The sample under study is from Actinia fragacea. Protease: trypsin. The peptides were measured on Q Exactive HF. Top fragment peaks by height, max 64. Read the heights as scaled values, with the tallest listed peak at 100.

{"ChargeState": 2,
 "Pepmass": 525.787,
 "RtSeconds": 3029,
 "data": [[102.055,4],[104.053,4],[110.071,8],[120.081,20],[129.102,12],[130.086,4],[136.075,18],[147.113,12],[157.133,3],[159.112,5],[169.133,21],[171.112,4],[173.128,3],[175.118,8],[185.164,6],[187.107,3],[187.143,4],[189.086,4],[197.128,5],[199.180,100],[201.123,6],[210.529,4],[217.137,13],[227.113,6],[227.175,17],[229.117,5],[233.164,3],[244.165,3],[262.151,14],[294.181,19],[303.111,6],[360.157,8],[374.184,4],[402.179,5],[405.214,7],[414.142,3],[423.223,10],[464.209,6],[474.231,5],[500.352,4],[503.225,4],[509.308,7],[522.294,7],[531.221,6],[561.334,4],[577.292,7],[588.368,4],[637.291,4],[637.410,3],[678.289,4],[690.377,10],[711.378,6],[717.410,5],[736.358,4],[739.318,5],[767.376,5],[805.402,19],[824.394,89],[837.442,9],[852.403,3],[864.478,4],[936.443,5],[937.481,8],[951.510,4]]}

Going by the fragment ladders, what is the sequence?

In neutral form, the 2+ precursor at m/z 525.787 has a mass of 1049.559 Da.

Beginning at water plus a proton (19.018), read the y ions from the C-terminus:
y1 147.113: +128.095 = K
y2 294.181: +147.068 = F
y3 423.223: +129.042 = E
y4 522.294: +99.071 = V
y(n) 767.376: +245.082 = a gap that fits M + N (order open)
y(n) 824.394: +57.018 = G
y(n) 937.481: +113.087 = L/I
Subtract the last y ion from the whole peptide (MH+): 113.09 = L/I

So far the sequence reads LLG<gap 245.082>VEFK, with masses in place of the unread parts. L = Leu or Ile.

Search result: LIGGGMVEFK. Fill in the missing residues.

Gap 245.082 -> GGM (245.083)
The peptide's calculated mass is 1049.558 Da.

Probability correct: 99%
Labelled peaks:
Imm-E: 102.055
Imm-M: 104.053
Imm-F: 120.081
y1-H2O: 129.102
y1-NH3: 130.086
y1: 147.113
internal IG: 171.112
a2: 199.180
internal VE-CO: 201.123
b2: 227.175
internal VE: 229.117
y2: 294.181
internal GGGM: 303.111
internal MVE: 360.157
y3-H2O: 405.214
y3: 423.223
y4: 522.294
y7: 767.376
y8: 824.394
y9: 937.481